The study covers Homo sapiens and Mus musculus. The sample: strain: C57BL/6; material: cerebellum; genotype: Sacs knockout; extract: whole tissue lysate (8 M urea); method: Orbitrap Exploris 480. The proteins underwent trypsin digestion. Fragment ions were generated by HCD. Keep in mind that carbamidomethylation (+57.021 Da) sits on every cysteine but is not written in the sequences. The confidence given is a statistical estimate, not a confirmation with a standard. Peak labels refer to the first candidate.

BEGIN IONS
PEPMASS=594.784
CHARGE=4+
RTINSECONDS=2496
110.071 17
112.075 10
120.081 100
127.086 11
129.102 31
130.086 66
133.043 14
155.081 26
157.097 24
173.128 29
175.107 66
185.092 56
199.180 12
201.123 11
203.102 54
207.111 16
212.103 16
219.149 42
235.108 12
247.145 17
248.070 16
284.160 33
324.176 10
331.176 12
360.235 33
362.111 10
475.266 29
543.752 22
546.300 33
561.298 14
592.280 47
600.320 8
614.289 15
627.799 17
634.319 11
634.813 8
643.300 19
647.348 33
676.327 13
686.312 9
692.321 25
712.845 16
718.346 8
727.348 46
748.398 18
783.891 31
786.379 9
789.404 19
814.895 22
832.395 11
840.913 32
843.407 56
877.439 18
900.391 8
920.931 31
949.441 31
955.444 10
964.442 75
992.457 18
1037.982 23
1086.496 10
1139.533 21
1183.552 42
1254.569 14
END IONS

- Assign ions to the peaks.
  imm(F) (120.081), y1-H2O (129.102), y1-NH3 (130.086), imm(C(cam)) (133.043), TV-CO internal (173.128), a2 (175.107), b2-H2O (185.092), TV internal (201.123), b2 (203.102), FS-CO internal (207.111), VF-CO internal (219.149), FS internal (235.108), VF internal (247.145), SC internal (248.070), b3-H2O (284.160), y6^2+ (324.176), y3 (360.235), SCN internal (362.111), y4 (475.266), y5 (546.300), y16^3+ (614.289), y11^2+ (634.319), y17^3+ (643.300), y6 (647.348), y18^3+ (692.321), y13-H2O^2+ (718.346), y13^2+ (727.348), y7 (748.398), y14^2+ (783.891), y15-NH3^2+ (832.395), y15^2+ (840.913), y8 (877.439), y16^2+ (920.931), y17-H2O^2+ (955.444), y17^2+ (964.442), y9 (992.457), y18^2+ (1037.982), y10 (1139.533)

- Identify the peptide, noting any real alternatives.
  TTVFSCNLGEKFDETTADGRK
Posterior probability: 99%

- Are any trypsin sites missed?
  Yes, 2; the enzyme did not cut after K11 and R20.